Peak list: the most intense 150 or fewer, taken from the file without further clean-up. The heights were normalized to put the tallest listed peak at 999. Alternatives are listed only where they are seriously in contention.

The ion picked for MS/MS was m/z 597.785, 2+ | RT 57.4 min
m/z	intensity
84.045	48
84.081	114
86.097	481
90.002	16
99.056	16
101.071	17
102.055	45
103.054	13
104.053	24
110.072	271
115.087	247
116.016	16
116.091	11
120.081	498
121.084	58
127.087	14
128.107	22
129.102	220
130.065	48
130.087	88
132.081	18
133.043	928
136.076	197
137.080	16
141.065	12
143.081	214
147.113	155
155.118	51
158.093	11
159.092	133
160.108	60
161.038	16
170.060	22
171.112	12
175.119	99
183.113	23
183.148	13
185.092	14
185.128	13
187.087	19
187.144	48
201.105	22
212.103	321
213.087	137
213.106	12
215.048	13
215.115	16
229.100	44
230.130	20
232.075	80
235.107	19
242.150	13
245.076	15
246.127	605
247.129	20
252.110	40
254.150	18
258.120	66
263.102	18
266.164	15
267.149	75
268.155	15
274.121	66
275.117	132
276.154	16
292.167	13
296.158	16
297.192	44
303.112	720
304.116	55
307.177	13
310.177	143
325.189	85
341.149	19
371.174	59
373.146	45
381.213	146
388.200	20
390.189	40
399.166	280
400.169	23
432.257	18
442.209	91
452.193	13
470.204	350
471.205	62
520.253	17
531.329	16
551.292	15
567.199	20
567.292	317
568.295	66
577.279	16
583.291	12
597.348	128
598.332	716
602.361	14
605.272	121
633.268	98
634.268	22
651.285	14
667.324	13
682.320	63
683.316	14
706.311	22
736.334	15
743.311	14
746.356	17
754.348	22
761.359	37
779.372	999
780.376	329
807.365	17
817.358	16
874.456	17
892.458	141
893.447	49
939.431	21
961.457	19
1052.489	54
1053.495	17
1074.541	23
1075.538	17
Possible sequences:
1) AAC(cam)IPDWAYK	secure
Calculated mass: 1193.5539 Da; Explained intensity: 67%; Cleavages seen: 8 of 9; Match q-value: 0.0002; Protein match: Uncharacterized protein (DPMN_110950, A0A9D4QPB3); Precursor neutral mass: 1193.555 Da; Order not fixed by the main ion series: none
Fragment assignments:
  84.081 imm. K-NH3
  86.097 imm. L/I
  115.087 a2
  116.091 a2 13C
  129.102 y1-H2O
  130.087 y1-NH3
  133.043 imm. C(cam)
  136.076 imm. Y
  137.080 imm. Y 13C
  143.081 b2
  147.113 y1
  159.092 imm. W
  185.092 PD-CO internal
  213.087 PD internal
  232.075 AC(cam) internal
  235.107 AY internal
  246.127 C(cam)I-CO internal
  247.129 C(cam)I-CO internal 13C
  274.121 C(cam)I internal
  275.117 a3
  292.167 y2-H2O
  303.112 b3
  304.116 b3 13C
  310.177 y2
  371.174 C(cam)IP internal
  381.213 y3
  390.189 y6^2+
  399.166 PDW internal
  400.169 PDW internal 13C
  442.209 AC(cam)IP internal
  470.204 PDWA internal
  471.205 PDWA internal 13C
  567.292 y4
  568.295 y4 13C
  633.268 PDWAY internal
  634.268 PDWAY internal 13C
  682.320 y5
  761.359 y6-H2O
  779.372 y6
  780.376 y6 13C
  892.458 y7
  1052.489 y8
  1053.495 y8 13C

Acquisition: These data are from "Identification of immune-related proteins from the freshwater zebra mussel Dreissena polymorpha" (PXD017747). Species sampled: Dreissena polymorpha. The study looks for immune proteins of the zebra mussel Dreissena polymorpha by exposing pooled hemolymph ex vivo for 4 h to the protozoan Cryptosporidium parvum or to RNA poly I:C (a virus mimic), against unexposed controls. Hemocytes and plasma were analysed separately by label-free shotgun proteomics, with five replicates per condition and compartment. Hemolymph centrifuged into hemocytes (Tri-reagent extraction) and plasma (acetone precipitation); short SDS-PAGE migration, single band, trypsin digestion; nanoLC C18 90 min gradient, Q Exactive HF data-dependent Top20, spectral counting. Enzymatic digestion was performed using trypsin. The mass spectrometer was Q Exactive HF.